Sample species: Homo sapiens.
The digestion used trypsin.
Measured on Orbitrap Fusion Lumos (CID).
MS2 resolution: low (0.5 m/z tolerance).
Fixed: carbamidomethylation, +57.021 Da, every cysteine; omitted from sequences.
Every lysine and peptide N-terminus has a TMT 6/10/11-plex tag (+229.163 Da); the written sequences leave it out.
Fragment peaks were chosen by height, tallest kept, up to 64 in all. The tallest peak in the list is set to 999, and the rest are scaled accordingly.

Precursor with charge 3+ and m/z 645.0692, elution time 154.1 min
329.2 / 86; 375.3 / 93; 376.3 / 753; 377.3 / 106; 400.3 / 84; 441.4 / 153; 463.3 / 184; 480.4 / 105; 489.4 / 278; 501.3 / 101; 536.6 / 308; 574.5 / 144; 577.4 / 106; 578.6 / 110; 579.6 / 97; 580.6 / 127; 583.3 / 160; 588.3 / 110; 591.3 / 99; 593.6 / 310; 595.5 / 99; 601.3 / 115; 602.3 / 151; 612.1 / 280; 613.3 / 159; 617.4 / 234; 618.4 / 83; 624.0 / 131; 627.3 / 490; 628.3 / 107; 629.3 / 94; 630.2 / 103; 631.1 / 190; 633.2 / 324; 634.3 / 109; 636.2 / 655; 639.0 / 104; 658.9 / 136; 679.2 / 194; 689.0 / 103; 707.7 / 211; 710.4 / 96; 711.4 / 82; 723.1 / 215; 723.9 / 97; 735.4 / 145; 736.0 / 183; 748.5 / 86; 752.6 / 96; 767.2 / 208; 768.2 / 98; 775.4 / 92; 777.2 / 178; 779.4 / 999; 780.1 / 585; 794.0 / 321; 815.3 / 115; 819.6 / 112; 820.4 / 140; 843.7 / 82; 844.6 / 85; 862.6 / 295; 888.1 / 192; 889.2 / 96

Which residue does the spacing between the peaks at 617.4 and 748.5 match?
Gap 131.1: methionine (M), residue mass 131.0.

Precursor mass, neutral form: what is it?
The value is 1932.186 Da, the product of (m/z − 1.00728) and 3.

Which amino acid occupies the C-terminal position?
Lysine, symbol K.

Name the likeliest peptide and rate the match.
TLAFSIPILMQLK
Probability: 99%

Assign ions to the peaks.
y1 376.3 | y2 489.4 | y3 617.4 | y4 748.5 | y7++ 536.6 | y9++ 636.2 | b6 862.6 | b7++ 480.4 | b9++ 593.6 | b11++ 723.1 | b12++ 779.4 | y1 M+1 377.3 | y3 M+1 618.4

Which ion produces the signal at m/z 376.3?
Ion: y1. m/z: 376.3. Corresponds to the last residue (K), charge 1+.

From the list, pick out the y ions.
y1, y2, y3, y4, y7 and y9.